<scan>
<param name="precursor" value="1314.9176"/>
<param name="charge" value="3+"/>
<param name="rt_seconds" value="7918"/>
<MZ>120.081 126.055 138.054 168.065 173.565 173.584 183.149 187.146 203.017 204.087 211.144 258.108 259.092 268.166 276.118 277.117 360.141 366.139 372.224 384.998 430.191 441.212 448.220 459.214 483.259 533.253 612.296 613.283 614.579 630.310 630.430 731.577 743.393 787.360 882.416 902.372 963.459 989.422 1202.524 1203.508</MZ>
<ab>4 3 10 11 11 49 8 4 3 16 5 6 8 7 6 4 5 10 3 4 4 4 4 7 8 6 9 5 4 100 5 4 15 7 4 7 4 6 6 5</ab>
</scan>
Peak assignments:
120.08 Imm-F
183.15 internal IP-CO
211.14 internal IP
258.11 y2-H2O
259.09 y2-NH3
268.17 internal PLG
276.12 y2
277.12 internal EF
360.14 internal EET
430.19 b5
483.26 internal PLGSQ
533.25 y5
612.30 y6-H2O
613.28 y6-NH3
630.31 y6
743.39 y7
787.36 b8
902.37 b9
989.42 b10
1202.52 b12
Assignment: GGVDTDELDSNVDDWEEETIEFFVTEEVIPLGSQE, 0.90
Theoretical neutral mass: 3941.7378 Da
Precursor mass error: -1.7 ppm
Cleavages seen: 9 of 34
Species: Mus musculus

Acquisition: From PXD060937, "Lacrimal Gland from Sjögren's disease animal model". Material from Mus musculus was analysed. Experimental condition: material: lacrimal gland; strain: BALB/c; health: healthy control; time: 38 weeks of age; extract: urea lysate, S-Trap tryptic digest. Enzyme used for proteolysis: trypsin. The peptide ions were fragmented by HCD; the mass spectrometer was Orbitrap Fusion ETD.